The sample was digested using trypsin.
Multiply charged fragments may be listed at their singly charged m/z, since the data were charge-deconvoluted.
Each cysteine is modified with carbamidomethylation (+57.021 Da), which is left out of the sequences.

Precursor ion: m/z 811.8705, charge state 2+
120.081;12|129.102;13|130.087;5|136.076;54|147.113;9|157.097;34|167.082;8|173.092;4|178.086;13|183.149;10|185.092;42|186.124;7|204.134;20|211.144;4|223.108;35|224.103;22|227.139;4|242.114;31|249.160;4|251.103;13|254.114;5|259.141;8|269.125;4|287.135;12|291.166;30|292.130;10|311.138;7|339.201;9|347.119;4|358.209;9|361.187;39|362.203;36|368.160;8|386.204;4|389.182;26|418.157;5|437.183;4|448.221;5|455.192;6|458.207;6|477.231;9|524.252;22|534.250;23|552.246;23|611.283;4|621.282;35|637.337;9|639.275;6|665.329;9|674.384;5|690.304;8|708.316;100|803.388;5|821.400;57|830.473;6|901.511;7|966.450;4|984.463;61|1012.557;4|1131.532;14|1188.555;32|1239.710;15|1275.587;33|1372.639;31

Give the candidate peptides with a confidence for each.
1. YSPSGFYISSGDASGK - confident

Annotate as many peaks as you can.
F immonium at 120.081, y(1)-H2O at 129.102, y(1)-NH3 at 130.087, Y immonium at 136.076, y(1) at 147.113, int. SP-CO at 157.097, int. SP-H2O at 167.082, int. SP at 185.092, y(2)-H2O at 186.124, y(2) at 204.134, a(2) at 223.108, int. PSG-H2O at 224.103, int. PSG at 242.114, b(2) at 251.103, y(3) at 291.166, int. SGF at 292.130, int. FY at 311.138, int. SSGD at 347.119, y(4) at 362.203, int. GFY at 368.160, int. PSGF at 389.182, int. SGFY at 455.192, y(5) at 477.231, y(6) at 534.250, int. PSGFY at 552.246, a(6) at 611.283, y(7) at 621.282, b(6) at 639.275, int. PSGFYI at 665.329, y(8)-H2O at 690.304, y(8) at 708.316, y(9)-H2O at 803.388, y(9) at 821.400, y(10)-H2O at 966.450, y(10) at 984.463, y(11) at 1131.532, y(12) at 1188.555, y(13) at 1275.587, y(14) at 1372.639

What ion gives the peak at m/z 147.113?
At m/z 147.113: y(1), corresponding to the last residue (K), charge 1+.